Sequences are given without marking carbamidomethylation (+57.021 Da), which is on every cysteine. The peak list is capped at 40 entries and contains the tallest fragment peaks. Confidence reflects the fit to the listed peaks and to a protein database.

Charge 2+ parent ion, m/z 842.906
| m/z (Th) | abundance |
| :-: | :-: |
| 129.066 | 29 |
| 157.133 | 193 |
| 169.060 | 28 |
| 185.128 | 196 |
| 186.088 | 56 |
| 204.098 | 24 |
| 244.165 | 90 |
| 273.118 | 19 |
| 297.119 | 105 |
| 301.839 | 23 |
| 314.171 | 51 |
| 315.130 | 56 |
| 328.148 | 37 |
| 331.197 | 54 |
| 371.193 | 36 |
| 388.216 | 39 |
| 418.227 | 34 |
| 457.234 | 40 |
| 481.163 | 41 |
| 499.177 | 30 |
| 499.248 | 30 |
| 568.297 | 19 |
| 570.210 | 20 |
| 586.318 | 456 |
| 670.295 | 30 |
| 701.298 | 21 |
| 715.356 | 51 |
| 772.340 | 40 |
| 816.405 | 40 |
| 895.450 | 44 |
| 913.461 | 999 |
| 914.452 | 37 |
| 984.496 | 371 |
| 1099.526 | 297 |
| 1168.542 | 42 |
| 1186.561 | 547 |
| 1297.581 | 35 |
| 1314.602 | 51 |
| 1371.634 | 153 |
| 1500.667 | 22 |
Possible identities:
1) ALEGQSDAPTEPASSPK (confidence 99%)
Formula: C70H113N19O29
Calculated monoisotopic mass: 1683.7952 Da
Matched intensity: 93%
Protein's organism: Sordaria macrospora
Precursor neutral mass: 1683.797 Da
Peptide ends: one end was not made by the enzyme
Peak identities: 157.133: a2 | 185.128: b2 | 186.088: GQ internal | 244.165: y2 | 273.118: GQS internal | 297.119: EGQ-H2O internal | 314.171: b3 | 315.130: EGQ internal | 328.148: PTE internal | 331.197: y3 | 371.193: b4 | 418.227: y4 | 457.234: y9++ | 499.248: b5 | 586.318: y6 | 701.298: b7 | 715.356: y7 | 772.340: b8 | 816.405: y8 | 895.450: y9-H2O | 913.461: y9 | 984.496: y10 | 1099.526: y11 | 1168.542: y12-H2O | 1186.561: y12 | 1297.581: y13-NH3 | 1314.602: y13 | 1371.634: y14 | 1500.667: y15

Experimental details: Origin (species): Sordaria macrospora. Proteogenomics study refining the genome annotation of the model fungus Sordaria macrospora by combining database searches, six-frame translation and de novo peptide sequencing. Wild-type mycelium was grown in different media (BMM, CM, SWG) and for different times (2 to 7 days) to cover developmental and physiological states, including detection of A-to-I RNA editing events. The sample: strain: R19027 (wild type); genotype: wild type; genome: PRJNA391581; material: mycelium; time: 7 days; medium: BMM liquid medium; method: trypsin digestion, pH 8. Cleaved with trypsin.